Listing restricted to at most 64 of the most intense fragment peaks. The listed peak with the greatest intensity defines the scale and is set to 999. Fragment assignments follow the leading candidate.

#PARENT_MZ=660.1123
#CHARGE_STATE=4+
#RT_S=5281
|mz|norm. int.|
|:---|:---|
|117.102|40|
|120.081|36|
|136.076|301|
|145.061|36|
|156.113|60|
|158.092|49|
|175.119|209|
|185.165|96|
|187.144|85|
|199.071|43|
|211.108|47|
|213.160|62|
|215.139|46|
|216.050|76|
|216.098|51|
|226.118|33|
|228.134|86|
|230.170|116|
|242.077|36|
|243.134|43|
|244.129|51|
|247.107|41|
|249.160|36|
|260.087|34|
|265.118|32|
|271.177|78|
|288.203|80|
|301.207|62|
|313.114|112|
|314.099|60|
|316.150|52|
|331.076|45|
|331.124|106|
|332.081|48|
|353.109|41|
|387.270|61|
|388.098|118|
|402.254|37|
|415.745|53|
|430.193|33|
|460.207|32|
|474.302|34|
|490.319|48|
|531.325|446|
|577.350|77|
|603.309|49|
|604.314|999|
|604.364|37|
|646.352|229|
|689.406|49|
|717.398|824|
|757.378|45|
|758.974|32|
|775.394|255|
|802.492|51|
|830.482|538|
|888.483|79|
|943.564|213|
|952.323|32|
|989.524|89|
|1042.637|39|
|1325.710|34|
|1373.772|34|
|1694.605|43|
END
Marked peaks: 175.119 (y1), 288.203 (y2), 387.270 (y3), 474.302 (y4), 531.325 (y5), 646.352 (y6), 775.394 (y7), 888.483 (y8), 989.524 (y9), 301.207 (b1), 402.254 (b2), 604.314 (b4), 717.398 (b5), 830.482 (b6), 943.564 (b7), 1042.637 (b8), 158.092 (y1-NH3), 271.177 (y2-NH3), 757.378 (y7-H2O), 689.406 (a5), 802.492 (a6), 145.061 (internal GS), 185.165 (internal LV-CO), 187.144 (internal TL-CO), 213.160 (internal LV), 215.139 (internal TL), 216.098 (internal QS), 226.118 (internal GSV-H2O), 228.134 (internal VQ), 242.077 (internal DGS-H2O), 243.134 (internal LE), 244.129 (internal GSV), 247.107 (internal YT-H2O), 260.087 (internal DGS), 265.118 (internal YT), 313.114 (internal QSD-H2O), 316.150 (internal SDL), 331.124 (internal QSD), 430.193 (internal VQSD), 136.076 (Y immonium), 230.170 (tag ion)
Interpretation: (+229.16)-ATSDLLLVQSDLYTLEDGSVIR - almost certain, 99%
Modified residues: a TMT 6/10/11-plex tag on the N-terminus
Elemental formula: C113[13C]4H194N27[15N]O40
Error: +3.4 ppm
Backbone bonds with an ion: 16 of 21
Protein's organism: Pisum sativum
Measured neutral mass: 2636.420 Da

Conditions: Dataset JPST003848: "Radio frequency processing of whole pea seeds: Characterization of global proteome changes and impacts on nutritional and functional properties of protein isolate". Taxon: Lathyrus oleraceus subsp. oleraceus. Sample details: material: seed protein isolate. Protease: trypsin. How were the spectra acquired? On Q Exactive, using HCD.